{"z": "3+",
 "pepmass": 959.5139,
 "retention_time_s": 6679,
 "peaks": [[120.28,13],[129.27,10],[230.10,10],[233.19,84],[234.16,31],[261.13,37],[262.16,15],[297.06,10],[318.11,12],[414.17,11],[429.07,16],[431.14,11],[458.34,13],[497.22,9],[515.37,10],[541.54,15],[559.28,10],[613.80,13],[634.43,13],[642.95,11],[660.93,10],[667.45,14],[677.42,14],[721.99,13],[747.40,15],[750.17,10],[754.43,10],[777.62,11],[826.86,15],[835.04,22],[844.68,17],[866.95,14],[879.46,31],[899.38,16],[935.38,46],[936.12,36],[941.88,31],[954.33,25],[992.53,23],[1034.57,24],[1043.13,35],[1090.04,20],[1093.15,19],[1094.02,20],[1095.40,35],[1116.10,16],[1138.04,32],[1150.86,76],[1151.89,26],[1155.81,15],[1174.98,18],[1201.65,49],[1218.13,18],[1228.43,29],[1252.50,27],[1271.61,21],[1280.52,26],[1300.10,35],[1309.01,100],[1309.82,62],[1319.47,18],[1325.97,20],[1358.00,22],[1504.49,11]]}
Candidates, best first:
#1 FLGGTTDTTILEADAVLLGLQEIRDSK | probable
Elemental formula: C126H210N32O44
Mass error: +0.7 ppm
Matched intensity: 36%
Bond coverage: 10 of 26
Protein match: Small ribosomal subunit protein bS1m (Mrps28, Q9CY16)
Protein positions: 152-178
Taxon: Mus musculus
Precursor neutral mass: 2875.520 Da
Fragment matches:
1309.01,y25(2+)
233.19,a2
1150.86,y21(2+)
935.38,y17(2+)
261.13,b2
879.46,y16(2+)
1280.52,y24(2+)
992.53,y18(2+) or b20-H2O(2+)
835.04,y23(3+)
1271.61,y11
1093.15,y20(2+)
747.40,y6
458.34,b5-H2O
318.11,b3
660.93,b13(2+)
559.28,b6-H2O

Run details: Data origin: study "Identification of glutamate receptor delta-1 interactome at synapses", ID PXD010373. The sample was taken from Mus musculus. Recorded for this sample: strain: Swiss; material: brain synaptic membrane fraction; time: postnatal day 15; extract: immunoprecipitation, on-bead tryptic digest. Proteins were proteolysed with trypsin. Acquired on Orbitrap Fusion Lumos with HCD. Expect fragment mass errors of up to 0.5 m/z.